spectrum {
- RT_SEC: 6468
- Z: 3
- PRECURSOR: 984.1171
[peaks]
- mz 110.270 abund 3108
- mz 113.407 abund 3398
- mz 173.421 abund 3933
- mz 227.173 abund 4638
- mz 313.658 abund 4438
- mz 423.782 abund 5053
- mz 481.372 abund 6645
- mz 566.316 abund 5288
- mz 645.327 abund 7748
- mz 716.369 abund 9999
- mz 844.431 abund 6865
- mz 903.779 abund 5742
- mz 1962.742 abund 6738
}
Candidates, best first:
1. IAPC[Carboxymethyl]PSQDSLYSDPLDSTSAQAGEGVQR	0.60
Observed mass: 2949.329 Da
Identified fragments: y7 = 716.369, y6 = 645.327, y8 = 844.431

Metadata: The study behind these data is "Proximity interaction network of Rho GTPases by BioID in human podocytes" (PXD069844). Organism(s): Homo sapiens. Peptides were produced with trypsin as the protease. Spectra from Orbitrap Fusion.